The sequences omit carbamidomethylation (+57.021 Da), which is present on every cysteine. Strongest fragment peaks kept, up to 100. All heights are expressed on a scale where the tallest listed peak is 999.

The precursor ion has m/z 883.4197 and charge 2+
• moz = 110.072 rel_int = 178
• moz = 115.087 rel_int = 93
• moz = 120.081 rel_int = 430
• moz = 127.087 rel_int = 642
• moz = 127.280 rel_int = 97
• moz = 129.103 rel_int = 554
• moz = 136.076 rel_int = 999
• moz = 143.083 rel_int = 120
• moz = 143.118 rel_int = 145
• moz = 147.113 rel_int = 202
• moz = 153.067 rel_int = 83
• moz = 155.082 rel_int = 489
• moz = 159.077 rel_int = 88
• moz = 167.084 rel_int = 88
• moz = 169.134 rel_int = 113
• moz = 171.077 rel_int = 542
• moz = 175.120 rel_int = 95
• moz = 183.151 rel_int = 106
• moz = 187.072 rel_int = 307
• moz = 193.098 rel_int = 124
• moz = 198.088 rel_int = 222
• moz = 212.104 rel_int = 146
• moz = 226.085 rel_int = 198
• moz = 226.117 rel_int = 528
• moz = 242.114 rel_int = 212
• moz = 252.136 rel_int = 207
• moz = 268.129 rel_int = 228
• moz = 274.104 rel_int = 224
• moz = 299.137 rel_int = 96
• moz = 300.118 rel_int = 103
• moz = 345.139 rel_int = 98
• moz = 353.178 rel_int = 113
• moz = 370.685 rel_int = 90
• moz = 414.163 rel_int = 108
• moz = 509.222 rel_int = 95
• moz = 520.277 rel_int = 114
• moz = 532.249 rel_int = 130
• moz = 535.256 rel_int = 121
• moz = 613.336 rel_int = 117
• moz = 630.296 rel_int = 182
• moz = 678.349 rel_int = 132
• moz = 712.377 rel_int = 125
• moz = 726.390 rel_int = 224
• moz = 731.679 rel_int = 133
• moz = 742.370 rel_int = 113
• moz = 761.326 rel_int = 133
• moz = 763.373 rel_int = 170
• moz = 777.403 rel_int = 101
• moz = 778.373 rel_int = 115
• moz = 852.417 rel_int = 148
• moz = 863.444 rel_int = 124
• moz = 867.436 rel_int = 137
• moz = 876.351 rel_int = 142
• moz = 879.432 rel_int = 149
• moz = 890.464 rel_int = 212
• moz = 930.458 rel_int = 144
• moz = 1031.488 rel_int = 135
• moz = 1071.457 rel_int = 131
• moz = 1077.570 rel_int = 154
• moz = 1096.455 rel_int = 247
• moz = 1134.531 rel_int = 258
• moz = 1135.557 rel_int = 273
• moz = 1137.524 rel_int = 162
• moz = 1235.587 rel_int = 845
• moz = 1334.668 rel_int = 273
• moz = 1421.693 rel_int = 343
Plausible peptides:
1. ASGESVTDEEIQELMK (prob. 99%)
Modifications: none | Molecular formula: C72H120N18O31S | Precursor error: +9.1 ppm | Share of listed intensity explained: 26% | Backbone bonds with an ion: 8 of 15 | From protein: Calglandulin (TNNC2, A0A6J0URS6) | Measured neutral mass: 1764.825 Da | Order not fixed by the main ion series: A1-S2, G3-E4, D8-E9, E10-Q12, E13-M15
Peak assignments: y10 1235.587 | y1-H2O 129.103 | y12 1421.693 | y11 1334.668 | y9 1134.531 | SGE internal 274.104 | b3-H2O 198.088 | y7 890.464 | y1 147.113 | b9 876.351 | y4 520.277 | b5-H2O 414.163 | b4 345.139 | b2 159.077

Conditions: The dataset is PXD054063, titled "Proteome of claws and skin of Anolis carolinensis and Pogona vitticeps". The study covers Anolis carolinensis and Pogona vitticeps. Conditions of this sample: material: back skin. Enzyme: trypsin. Precursors were fragmented using HCD; instrument: Orbitrap Exploris 480.